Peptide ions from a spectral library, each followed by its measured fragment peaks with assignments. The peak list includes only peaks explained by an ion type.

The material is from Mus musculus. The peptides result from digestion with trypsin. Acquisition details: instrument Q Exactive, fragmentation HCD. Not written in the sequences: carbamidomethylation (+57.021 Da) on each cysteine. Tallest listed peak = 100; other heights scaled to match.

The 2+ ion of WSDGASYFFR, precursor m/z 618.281
120.081[21] imm F
136.076[51] imm Y
159.092[100] imm W
175.119[13] y1
632.316[5] y4
719.347[11] y5
847.410[17] y7
962.441[22] y8
1049.461[18] y9
Chance of being right: 99%

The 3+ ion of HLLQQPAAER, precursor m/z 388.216
101.071[58] imm Q
110.072[38] imm H
175.119[41] y1
223.156[24] a2
246.651[15] b4++
251.150[70] b2
272.148[24] y5++
304.163[11] y2
346.224[40] b3-H2O
364.234[47] b3
375.198[54] y3
446.237[46] y4
475.266[9] b4-NH3
492.292[30] b4
543.289[100] y5
620.351[12] b5
654.320[15] y6-NH3
Chance of being right: 99%

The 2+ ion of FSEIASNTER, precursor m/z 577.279
102.055[19] imm E
120.081[95] imm F
175.119[8] y1
207.113[31] a2
217.098[26] b2-H2O
235.108[23] b2
330.164[6] y6-H2O++
346.140[52] b3-H2O
364.148[25] b3
519.258[8] y4
606.287[49] y5
677.322[100] y6
790.408[48] y7
919.443[31] y8
1006.475[11] y9
Chance of being right: 99%